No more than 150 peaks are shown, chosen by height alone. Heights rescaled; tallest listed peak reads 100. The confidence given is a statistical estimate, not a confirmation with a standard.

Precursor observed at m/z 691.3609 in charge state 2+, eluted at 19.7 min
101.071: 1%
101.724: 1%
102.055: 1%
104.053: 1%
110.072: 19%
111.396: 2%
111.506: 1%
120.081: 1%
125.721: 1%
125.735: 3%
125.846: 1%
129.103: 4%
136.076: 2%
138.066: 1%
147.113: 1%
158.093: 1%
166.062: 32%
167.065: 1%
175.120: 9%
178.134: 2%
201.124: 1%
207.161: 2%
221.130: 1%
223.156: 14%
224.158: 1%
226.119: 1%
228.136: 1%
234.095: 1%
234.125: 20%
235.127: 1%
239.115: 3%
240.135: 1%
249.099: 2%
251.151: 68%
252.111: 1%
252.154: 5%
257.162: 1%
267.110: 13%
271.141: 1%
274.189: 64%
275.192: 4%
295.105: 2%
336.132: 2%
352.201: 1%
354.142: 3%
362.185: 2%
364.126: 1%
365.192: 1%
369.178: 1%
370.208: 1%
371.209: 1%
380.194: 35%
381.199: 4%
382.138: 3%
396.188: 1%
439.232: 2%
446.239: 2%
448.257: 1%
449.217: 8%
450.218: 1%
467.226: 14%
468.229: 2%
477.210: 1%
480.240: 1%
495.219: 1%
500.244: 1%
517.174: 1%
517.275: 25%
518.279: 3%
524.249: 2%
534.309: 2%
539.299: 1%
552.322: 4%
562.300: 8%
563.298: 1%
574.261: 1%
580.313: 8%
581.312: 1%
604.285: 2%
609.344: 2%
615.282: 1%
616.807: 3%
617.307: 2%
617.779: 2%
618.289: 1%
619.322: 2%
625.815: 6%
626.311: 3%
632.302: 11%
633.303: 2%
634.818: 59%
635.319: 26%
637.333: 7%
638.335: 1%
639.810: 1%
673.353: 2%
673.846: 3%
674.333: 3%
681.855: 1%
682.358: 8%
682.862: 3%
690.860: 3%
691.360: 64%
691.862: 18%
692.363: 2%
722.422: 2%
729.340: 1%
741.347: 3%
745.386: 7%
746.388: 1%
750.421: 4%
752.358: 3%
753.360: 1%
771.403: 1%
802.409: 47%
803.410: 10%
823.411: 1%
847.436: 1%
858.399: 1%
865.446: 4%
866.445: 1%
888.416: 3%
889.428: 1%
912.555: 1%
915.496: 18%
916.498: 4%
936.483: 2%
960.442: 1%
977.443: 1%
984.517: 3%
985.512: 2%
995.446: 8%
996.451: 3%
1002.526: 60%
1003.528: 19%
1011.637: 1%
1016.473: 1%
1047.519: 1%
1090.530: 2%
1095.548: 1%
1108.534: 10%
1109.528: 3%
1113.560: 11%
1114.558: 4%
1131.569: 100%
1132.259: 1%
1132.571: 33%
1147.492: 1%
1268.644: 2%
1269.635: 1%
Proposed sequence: IHESLGLDAGDVR (confident)
Theoretical neutral mass: 1380.6997 Da
Mass error: +5.4 ppm
Intensity explained: 84%
Backbone bonds with an ion: 11 of 12
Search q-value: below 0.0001
Organism: Nitratidesulfovibrio vulgaris
Precursor neutral mass: 1380.707 Da
Residues whose order the peaks leave open: G10-D11
Fragment ions: 175.120: y1; 274.189: y2; 446.239: y4; 517.275: y5; 632.302: y6; 745.386: y7; 802.409: y8; 915.496: y9; 1002.526: y10; 1131.569: y11; 634.818: y12 2+; 251.151: b2; 380.194: b3; 467.226: b4; 580.313: b5; 637.333: b6; 750.421: b7; 865.446: b8; 936.483: b9; 1108.534: b11; 158.093: y1-NH3; 257.162: y2-NH3; 500.244: y5-NH3; 615.282: y6-NH3; 984.517: y10-H2O; 1113.560: y11-H2O; 625.815: y12-H2O 2+; 362.185: b3-H2O; 449.217: b4-H2O; 562.300: b5-H2O; 619.322: b6-H2O; 847.436: b8-H2O; 1090.530: b11-H2O; 223.156: a2; 352.201: a3; 439.232: a4; 722.422: a7; 682.358: parent-H2O 2+; 691.360: parent 2+; 201.124: internal-SL; 239.115: internal-HE-CO; 249.099: internal-HE-H2O; 267.110: internal-HE; 336.132: internal-HES-H2O; 354.142: internal-HES; 102.055: Imm-E; 110.072: Imm-H; 224.158: a2 isotope; 252.154: b2 isotope; 275.192: y2 isotope; 381.199: b3 isotope; 450.218: b4-H2O isotope; 468.229: b4 isotope; 518.279: y5 isotope; 581.312: b5 isotope; 626.311: y12-H2O 2+ isotope; 633.303: y6 isotope; 635.319: y12 2+ isotope; 638.335: b6 isotope; 682.862: parent-H2O 2+ isotope; 691.862: parent 2+ isotope; 692.363: parent 2+ 2nd isotope; 746.388: y7 isotope; 803.410: y8 isotope; 866.445: b8 isotope; 916.498: y9 isotope; 985.512: y10-H2O isotope; 1003.528: y10 isotope; 1109.528: b11 isotope; 1114.558: y11-H2O isotope; 1132.571: y11 isotope

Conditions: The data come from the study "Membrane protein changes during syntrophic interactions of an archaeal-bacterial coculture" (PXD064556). Species in the dataset: Nitratidesulfovibrio vulgaris str. Hildenborough and Methanococcus maripaludis S2. Recorded for this sample: material: whole cells; medium: CCMA medium, anaerobic, 37 °C; time: stationary phase. Proteins were digested with trypsin. Run on Orbitrap Exploris 480, fragmented with HCD.